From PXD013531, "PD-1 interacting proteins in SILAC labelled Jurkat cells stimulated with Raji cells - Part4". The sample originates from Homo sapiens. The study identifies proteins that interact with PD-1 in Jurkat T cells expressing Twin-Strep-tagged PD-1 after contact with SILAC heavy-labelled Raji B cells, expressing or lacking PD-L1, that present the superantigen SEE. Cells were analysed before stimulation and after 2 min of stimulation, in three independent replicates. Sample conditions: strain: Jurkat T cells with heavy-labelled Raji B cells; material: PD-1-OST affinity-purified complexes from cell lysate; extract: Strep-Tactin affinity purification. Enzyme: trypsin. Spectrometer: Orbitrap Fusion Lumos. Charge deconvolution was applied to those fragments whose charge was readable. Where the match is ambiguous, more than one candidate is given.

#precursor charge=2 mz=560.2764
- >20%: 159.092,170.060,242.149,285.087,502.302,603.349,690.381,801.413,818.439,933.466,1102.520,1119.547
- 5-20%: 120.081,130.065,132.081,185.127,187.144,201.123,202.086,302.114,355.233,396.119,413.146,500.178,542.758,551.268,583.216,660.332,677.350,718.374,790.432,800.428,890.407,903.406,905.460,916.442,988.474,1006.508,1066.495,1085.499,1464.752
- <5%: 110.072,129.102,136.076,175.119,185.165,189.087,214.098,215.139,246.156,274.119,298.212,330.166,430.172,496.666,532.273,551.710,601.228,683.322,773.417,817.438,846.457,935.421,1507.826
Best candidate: WDQSTFIGR[Label:13C(6)15N(4)]
Est. probability: 0.50
Other candidates: WDQSTFLGR[Label:13C(6)15N(4)] (0.50)
The I/L forms fit the peaks equally well.
Observed mass: 1118.538 Da
Peak assignments, taking the likeliest candidate: 120.081 (imm F); 159.092 (imm W); 185.127 (y1+); 189.087 (int(ST)); 242.149 (y2+); 274.119 (a2+); 302.114 (b2+); 355.233 (y3+); 413.146 (b3-NH3+); 430.172 (b3+); 500.178 (b4-NH3+); 502.302 (y4+); 551.268 (parent-H2O++); 601.228 (b5-NH3+); 603.349 (y5+); 690.381 (y6+); 800.428 (y7-H2O+); 801.413 (y7-NH3+); 818.439 (y7+); 916.442 (y8-NH3+); 933.466 (y8+); 935.421 (b8+); 1119.547 (parent+)